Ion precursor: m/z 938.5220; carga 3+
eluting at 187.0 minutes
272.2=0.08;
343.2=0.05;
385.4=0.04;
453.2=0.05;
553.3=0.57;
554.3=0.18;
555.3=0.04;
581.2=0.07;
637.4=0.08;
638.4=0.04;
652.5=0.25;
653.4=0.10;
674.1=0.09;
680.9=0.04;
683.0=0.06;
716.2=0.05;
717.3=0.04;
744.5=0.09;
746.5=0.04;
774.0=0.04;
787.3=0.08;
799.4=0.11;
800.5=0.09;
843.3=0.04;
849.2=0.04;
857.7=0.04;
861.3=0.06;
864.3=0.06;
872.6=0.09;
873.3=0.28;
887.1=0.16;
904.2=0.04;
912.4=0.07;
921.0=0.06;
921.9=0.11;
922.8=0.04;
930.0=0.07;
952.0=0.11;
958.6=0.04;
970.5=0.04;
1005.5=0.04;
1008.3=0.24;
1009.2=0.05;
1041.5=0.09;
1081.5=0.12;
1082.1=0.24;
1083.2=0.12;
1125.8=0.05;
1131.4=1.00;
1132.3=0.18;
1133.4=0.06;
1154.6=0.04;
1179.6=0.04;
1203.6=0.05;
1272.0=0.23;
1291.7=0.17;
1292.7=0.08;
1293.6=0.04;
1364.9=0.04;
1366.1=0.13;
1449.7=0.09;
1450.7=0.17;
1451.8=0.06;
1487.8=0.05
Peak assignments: 272.2 = y2 | 553.3 = y5 | 652.5 = y6 | 799.4 = y7 | 912.4 = y8 | 1041.5 = y9 | 1364.9 = y12 | 683.0 = y12++ | 343.2 = b1 | 1291.7 = b9 | 1449.7 = b11 | 774.0 = b12++ | 887.1 = b14++ | 952.0 = b15++ | 1008.3 = b16++ | 1081.5 = b17++ | 1131.4 = b18++ | 1179.6 = b19++ | 1272.0 = b21++ | 674.1 = y12-H2O++ or b4 | 554.3 = y5 M+1 | 653.4 = y6 M+1 | 1292.7 = b9 M+1
Assignment: [TMT6plex]-LYPAC[Carbamidomethyl]EQSISAPLLELFVPALPR
Probability: 99%
Modifications: a TMT 6/10/11-plex tag on the N-terminus and carbamidomethylation on C5
Molecular formula: C128[13C]4H210N29[15N]O35S
Theoretical neutral mass: 2812.5400 Da
Precursor error: +1.5 ppm
Bond coverage: 11 of 22
Protein's organism: Paratrimastix pyriformis

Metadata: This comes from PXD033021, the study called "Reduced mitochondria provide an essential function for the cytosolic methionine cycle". Species sampled: Paratrimastix pyriformis. Sample details: material: cells; tmt channels: differential centrifugation subcellular fractions (LOPIT). Protease used: trypsin. Instrument: Orbitrap Fusion, CID. Fragment masses are of low resolution, good to about 0.5 m/z.